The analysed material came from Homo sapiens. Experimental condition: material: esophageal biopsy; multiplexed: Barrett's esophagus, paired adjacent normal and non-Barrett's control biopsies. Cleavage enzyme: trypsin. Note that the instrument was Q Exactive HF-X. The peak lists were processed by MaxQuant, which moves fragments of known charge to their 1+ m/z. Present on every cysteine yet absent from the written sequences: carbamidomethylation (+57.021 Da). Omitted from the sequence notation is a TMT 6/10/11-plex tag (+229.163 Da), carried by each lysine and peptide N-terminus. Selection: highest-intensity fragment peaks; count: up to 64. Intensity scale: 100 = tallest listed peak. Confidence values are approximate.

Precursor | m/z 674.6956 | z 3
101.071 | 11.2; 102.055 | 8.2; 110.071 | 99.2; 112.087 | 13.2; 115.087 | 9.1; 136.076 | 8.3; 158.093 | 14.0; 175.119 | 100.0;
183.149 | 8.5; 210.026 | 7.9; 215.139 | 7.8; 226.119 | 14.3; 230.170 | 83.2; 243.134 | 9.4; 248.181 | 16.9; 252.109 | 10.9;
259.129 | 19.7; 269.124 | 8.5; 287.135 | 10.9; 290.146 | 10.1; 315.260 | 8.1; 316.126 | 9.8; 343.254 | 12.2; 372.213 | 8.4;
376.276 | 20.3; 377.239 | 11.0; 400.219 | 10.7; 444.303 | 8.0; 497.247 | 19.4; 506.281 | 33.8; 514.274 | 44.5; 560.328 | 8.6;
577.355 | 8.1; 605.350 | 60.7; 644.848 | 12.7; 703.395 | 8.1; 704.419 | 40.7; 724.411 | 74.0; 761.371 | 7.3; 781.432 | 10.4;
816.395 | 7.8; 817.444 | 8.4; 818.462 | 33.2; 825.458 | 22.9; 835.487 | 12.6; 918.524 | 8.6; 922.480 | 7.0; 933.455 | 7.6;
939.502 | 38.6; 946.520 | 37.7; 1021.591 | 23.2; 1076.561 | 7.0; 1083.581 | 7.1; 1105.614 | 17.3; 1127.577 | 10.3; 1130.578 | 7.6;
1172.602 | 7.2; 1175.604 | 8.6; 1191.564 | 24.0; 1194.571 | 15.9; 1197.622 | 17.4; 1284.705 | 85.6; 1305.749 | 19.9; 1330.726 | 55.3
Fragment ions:
* 175.119 = y1 +R
* 514.274 = y5
* 724.411 = y7 +PI
* 825.458 = y8 +T
* 939.502 = y9 +N
* 1076.561 = y10 +H
* 377.239 = b1 +F
* 506.281 = b2 +E
* 605.350 = b3 +V
* 704.419 = b4 +V
* 818.462 = b5 +N
* 946.520 = b6 +Q
* 1083.581 = b7 +H
* 1197.622 = b8 +N
* 158.093 = y1-NH3
* 497.247 = y5-NH3
* 922.480 = y9-NH3
* 577.355 = a3
* 918.524 = a6
* 226.119 = internal PQ
* 252.109 = internal HN
* 101.071 = Imm-Q
* 102.055 = Imm-E
* 110.071 = Imm-H
* 112.087 = Imm-R-NH3
* 230.170 = tag ion
Best candidate: FEVVNQHNTPIPQGGR, probability 99%
PTMs: only the fixed ones
Formula: C86[13C]4H141N26[15N]O26
Explained intensity: 60%
Bond coverage: 11 of 15
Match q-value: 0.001
Source protein: Protein transport protein Sec23B (SEC23B, Q15437)
Protein's organism: Homo sapiens
Order taken from the database: P10-I11, P12-G15